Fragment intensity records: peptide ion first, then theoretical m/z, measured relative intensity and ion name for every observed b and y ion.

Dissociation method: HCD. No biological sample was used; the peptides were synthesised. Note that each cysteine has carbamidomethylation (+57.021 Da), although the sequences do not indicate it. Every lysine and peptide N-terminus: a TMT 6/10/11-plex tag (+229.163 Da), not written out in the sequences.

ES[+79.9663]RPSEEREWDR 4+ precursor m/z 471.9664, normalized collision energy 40
175.12	100 y1
290.15	14 y2
359.21	16 b1
381.19	19 y5^2+
445.71	49 y6^2+
453.88	4 y10^3+
476.23	28 y3
510.23	8 y7^2+
553.75	29 y8^2+
602.27	57 y9^2+
605.27	21 y4

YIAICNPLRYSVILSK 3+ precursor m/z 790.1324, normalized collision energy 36
376.28	100 y1
393.23	63 b1
463.31	47 y2
506.32	37 b2
576.39	45 y3
577.35	47 b3
665.88	24 b9^2+
689.48	34 y4
690.44	34 b4
702.94	11 y10^2+
759.96	11 y11^2+
788.54	13 y5
839.98	29 y12^2+
840.46	26 b12^2+
850.47	21 b5
875.58	24 y6
896.52	26 y13^2+
897.00	34 b13^2+
932.04	76 y14^2+
953.54	26 b14^2+
964.51	50 b6
988.58	61 y15^2+
997.06	18 b15^2+
1038.64	39 y7
1404.88	8 y10
1793.00	8 b13

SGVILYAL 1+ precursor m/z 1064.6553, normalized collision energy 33
317.20	8 b1
374.22	17 b2
473.29	88 b3
586.38	100 b4
699.46	80 b5
862.52	34 b6
933.56	16 b7

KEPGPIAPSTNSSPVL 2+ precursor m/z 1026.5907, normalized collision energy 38
132.10	1 y1
231.17	16 y2
328.22	49 y3
415.26	6 y4
587.43	49 b1
624.89	7 b8^2+
668.41	17 b9^2+
716.47	100 b2
718.93	7 b10^2+
775.95	18 b11^2+
813.52	6 b3
819.47	12 b12^2+
862.98	7 b13^2+
870.54	27 b4
901.46	3 y9
967.60	5 b5
972.50	1 y10
1080.68	46 b6
1151.72	66 b7
1335.80	4 b9
1336.71	1 y14
1550.89	3 b11
1724.96	1 b13

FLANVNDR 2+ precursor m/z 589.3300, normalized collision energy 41
175.12	100 y1
290.15	7 y2
377.24	47 b1
401.21	2 y7^2+
404.19	5 y3
490.32	39 b2
503.26	7 y4
561.36	38 b3
617.30	5 y5
675.40	59 b4
688.34	15 y6
774.47	9 b5
801.42	17 y7
888.51	3 b6

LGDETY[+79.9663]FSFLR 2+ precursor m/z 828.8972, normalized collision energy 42
175.12	100 y1
288.20	19 y2
343.25	26 b1
400.28	12 b2
435.27	11 y3
515.30	62 b3
522.30	6 y4
644.35	21 b4
669.37	5 y5
745.39	25 b5
988.42	13 b6
1013.45	6 y7
1135.49	5 b7
1222.52	5 b8
1314.54	8 y10
1482.68	6 b10

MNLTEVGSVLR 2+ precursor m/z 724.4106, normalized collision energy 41
175.12	100 y1
288.20	12 y2
361.21	42 b1
387.27	5 y3
474.30	4 y4
475.25	53 b2
531.32	15 y5
588.34	29 b3
630.39	43 y6
689.39	29 b4
759.44	11 y7
818.43	76 b5
860.48	21 y8
917.50	18 b6
973.57	14 y9
974.52	27 b7
1061.55	25 b8
1087.61	24 y10
1160.62	3 b9

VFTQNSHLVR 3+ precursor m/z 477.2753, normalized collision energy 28
175.12	37 y1
262.67	54 y4^2+
274.19	37 y2
306.18	35 y5^2+
329.24	31 b1
363.21	27 y6^2+
387.27	90 y3
427.24	8 y7^2+
476.31	80 b2
522.28	29 b7^2+
524.33	100 y4
551.29	13 y9^2+
577.35	75 b3
578.82	19 b8^2+
611.36	67 y5
628.35	13 b9^2+
705.41	54 b4
725.41	78 y6
819.46	25 b5
853.46	8 y7
906.49	21 b6
954.51	4 y8
1101.58	4 y9

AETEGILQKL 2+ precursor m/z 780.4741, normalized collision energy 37
301.21	74 b1
430.25	100 b2
489.36	78 y2
531.30	38 b3
617.42	73 y3
660.34	65 b4
714.93	87 b9^2+
717.36	82 b5
730.50	77 y4
830.45	88 b6
843.59	13 y5
900.61	49 y6
943.53	50 b7
1029.65	16 y7
1071.59	35 b8
1130.70	28 y8
1259.74	17 y9

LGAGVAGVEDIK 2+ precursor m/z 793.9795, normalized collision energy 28
343.25	34 b1
376.28	32 y1
400.28	11 b2
471.31	19 b3
489.36	100 y2
528.33	12 b4
604.39	12 y3
627.40	24 b5
698.44	18 b6
733.43	11 y4
755.46	6 b7
854.53	8 b8
889.52	12 y6
960.56	13 y7
983.57	5 b9
1059.62	2 y8
1098.60	28 b10
1116.65	6 y9
1187.68	2 y10
1211.68	4 b11
1244.70	9 y11

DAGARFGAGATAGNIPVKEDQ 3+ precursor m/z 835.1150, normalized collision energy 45
147.08	13 y1
262.10	6 y2
345.20	100 b1
350.70	17 b5^2+
416.23	32 b2
424.23	2 b6^2+
452.75	3 b7^2+
473.26	40 b3
488.26	3 b8^2+
516.77	12 b9^2+
529.31	1 y7^2+
544.29	42 b4
552.29	16 b10^2+
602.82	31 b11^2+
638.34	17 b12^2+
666.85	39 b13^2+
700.39	7 b5
723.87	70 b14^2+
748.40	28 y4
780.41	5 b15^2+
847.47	9 y5
904.48	5 b7
944.53	36 y6
1032.54	4 b9
1332.69	6 b13
1446.73	16 b14

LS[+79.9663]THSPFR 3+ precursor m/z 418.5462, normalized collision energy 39
175.12	93 y1
210.12	11 y3^2+
322.19	15 y2
343.25	23 b1
419.24	100 y3
506.27	76 y4
643.33	6 y5